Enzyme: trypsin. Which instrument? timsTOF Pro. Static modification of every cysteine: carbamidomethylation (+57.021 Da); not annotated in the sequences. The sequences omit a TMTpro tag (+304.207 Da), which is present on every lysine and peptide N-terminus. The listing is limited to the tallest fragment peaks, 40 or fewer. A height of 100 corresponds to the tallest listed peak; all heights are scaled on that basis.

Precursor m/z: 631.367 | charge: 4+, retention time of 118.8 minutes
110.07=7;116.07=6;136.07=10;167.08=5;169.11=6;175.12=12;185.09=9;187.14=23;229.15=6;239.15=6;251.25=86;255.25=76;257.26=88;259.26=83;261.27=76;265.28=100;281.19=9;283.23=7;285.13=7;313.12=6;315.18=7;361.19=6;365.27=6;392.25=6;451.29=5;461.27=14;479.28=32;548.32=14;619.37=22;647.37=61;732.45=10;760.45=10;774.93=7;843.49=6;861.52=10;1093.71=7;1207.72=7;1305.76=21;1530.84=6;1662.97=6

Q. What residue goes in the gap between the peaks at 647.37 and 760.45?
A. That is a gap of 113.08, so it matches leucine or isoleucine (L/I) (residue mass 113.08).

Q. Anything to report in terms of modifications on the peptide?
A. No reportable modification.

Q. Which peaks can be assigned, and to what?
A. 175.12 -> y1 +R; 548.32 -> y4 +YPL; 1093.71 -> y6 +IK; 1305.76 -> y8 +PD; 774.93 -> y10^2+ +EN; 392.25 -> b1 +S; 479.28 -> b2 +S; 647.37 -> b4 +PA; 760.45 -> b5 +I; 1530.84 -> y10-H2O; 461.27 -> b2-H2O; 843.49 -> b6-H2O; 451.29 -> a2; 732.45 -> a5; 136.07 -> immonium Y

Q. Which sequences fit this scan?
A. SSPAITLENPDIKYPLR 99%

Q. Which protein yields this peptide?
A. NADH-cytochrome b5 reductase (H671_2g7251, A0A061IGK9), residues 64 to 80; the same sequence is also encoded elsewhere (other genes: 1).

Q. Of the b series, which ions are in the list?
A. b1, b2, b4 and b5.

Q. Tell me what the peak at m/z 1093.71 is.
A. Ion: y6. m/z: 1093.71. Corresponds to the last 6 residues (IKYPLR), charge 1+.

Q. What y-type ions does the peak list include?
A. y1, y4, y6, y8 and y10.